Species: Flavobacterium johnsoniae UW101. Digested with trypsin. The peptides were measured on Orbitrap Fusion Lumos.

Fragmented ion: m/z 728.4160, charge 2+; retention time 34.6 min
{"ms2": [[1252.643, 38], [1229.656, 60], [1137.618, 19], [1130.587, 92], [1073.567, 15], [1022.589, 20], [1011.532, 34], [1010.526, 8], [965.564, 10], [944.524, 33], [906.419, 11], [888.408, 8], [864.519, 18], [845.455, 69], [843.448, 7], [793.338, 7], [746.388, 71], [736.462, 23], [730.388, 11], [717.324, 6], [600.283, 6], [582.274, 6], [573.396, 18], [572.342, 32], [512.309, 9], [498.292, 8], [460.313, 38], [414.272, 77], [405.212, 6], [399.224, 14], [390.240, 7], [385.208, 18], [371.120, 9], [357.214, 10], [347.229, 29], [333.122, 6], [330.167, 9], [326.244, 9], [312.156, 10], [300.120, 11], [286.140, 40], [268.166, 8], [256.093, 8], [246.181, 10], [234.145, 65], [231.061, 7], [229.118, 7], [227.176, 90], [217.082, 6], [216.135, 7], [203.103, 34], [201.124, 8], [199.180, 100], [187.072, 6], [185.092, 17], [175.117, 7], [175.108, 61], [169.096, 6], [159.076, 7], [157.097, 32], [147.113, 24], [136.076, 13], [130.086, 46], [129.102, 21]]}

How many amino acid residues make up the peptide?
Length: 14 residues.

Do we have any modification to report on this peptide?
Yes, propionamide on C8.

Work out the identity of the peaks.
y1 (147.113), y2 (246.181), y4 (414.272), y6 (572.342), y7 (746.388), y8 (845.455), y9 (944.524), y10 (1073.567), y11 (1130.587), y12 (1229.656), b2 (227.176), b3 (326.244), b5 (512.309), y1-H2O (129.102), y1-NH3 (130.086), y5-NH3 (498.292), a2 (199.180), internal VG (157.097), internal GT (159.076), internal PA (169.096), internal GE (187.072), internal EV-CO (201.124), internal EV (229.118), internal PAV (268.166), internal VGE (286.140), internal C(pam)GT (333.122), internal VGEV (385.208), internal IVGE (399.224)

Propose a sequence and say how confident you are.
LIVGEVVC(pam)GTPAVK
Confidence: highly likely

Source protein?
PKD domain containing protein (Fjoh_0604, A5FMD4), residues 1099 to 1112.

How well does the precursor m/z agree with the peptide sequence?
The error is +0.5 ppm relative to the theoretical m/z of 728.4156.